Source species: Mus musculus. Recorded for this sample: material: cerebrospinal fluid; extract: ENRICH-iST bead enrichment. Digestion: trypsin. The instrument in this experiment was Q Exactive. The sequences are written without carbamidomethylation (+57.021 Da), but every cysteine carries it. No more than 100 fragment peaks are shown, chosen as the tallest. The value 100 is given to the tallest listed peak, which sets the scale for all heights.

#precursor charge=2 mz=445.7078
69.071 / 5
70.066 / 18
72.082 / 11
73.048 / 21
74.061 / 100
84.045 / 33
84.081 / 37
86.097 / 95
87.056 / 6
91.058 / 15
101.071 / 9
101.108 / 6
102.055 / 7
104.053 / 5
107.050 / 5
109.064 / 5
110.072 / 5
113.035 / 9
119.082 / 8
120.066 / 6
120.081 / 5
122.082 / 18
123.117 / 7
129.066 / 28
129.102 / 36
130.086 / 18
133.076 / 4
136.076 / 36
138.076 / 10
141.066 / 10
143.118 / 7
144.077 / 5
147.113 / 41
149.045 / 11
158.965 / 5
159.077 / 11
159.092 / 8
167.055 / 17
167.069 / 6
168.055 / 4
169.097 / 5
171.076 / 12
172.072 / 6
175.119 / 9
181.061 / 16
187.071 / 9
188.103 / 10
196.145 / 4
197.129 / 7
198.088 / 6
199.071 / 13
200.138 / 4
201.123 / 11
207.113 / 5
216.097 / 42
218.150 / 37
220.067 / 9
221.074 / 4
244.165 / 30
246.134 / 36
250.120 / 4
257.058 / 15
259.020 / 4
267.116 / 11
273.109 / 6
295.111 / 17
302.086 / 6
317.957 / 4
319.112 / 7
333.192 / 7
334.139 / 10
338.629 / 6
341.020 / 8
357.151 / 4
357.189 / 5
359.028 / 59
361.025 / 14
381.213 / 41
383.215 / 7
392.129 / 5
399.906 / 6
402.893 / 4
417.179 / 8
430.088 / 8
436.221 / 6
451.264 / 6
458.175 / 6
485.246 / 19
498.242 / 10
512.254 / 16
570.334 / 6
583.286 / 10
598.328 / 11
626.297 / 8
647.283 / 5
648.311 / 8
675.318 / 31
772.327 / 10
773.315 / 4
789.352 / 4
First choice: TNYMYAK [0.99]
Molecular formula: C40H59N9O12S
Mass error: +0.7 ppm
Share of listed intensity explained: 37%
Cleavages seen: 6 of 6
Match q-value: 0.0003
Observed mass: 889.401 Da
Marked peaks: a1 at 74.061, b2 at 216.097, y3 at 381.213, y1 at 147.113, imm. K-17 at 84.081, y2 at 218.150, imm. Y at 136.076, y1-18 at 129.102, y5 at 675.318, y1-17 at 130.086, y4 at 512.254, b2-17 at 199.071, y2-17 at 201.123, a2 at 188.103, y6-17 at 772.327, imm. N at 87.056, b2-18 at 198.088, imm. K at 101.108, int. YMY at 458.175, imm. M at 104.053, y6 at 789.352, y2-18 at 200.138